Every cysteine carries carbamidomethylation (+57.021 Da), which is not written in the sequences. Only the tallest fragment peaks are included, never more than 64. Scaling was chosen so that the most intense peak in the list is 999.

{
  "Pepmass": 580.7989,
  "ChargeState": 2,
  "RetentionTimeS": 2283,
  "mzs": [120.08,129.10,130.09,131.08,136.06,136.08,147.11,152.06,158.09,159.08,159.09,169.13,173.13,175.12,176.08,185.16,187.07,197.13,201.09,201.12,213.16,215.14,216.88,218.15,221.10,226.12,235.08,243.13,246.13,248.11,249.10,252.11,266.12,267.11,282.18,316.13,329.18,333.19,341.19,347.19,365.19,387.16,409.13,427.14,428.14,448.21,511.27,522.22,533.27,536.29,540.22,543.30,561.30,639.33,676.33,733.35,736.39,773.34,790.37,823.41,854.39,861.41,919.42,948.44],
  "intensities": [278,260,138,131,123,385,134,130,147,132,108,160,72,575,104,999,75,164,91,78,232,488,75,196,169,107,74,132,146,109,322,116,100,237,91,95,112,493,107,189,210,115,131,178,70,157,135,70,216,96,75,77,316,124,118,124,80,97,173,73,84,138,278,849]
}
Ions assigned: {"175.12": "y1 +R", "333.19": "y3 +SA", "448.21": "y4 +D", "561.30": "y5 +L", "676.33": "y6 +D", "790.37": "y7 +N", "861.41": "y8 +A", "948.44": "y9 +S", "213.16": "b2 +VI", "158.09": "y1-NH3", "773.34": "y7-NH3", "282.18": "b3-H2O", "185.16": "a2"}
Shortlist:
1. VISANDLDSAR (0.99)
PTMs: none
Monoisotopic mass: 1159.5833 Da
Precursor mass error: -0.1 ppm
Intensity explained: 37%
Cleavages seen: 8 of 10
From protein: HlyD-family secretion protein (PMI0618, B4ESV8)
Position in protein: 141-151
Protein's organism: Proteus mirabilis
Residues the ladder does not order: V1-I2, S9-A10
Likely co-fragmented peptide: EHCIFLDSPQQAHR (3+, m/z 579.94): b2 267.11, b3 427.14, y4 511.27, b4 540.22, y5 639.33

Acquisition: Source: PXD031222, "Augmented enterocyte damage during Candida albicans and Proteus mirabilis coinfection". The study's record names Candida albicans and Proteus mirabilis HI4320. Conditions of this sample: strain: HI4320; medium: KBM cell culture medium; treatment: none (unconditioned medium); time: 5 h. The peptides result from digestion with trypsin. Recorded on Q Exactive HF.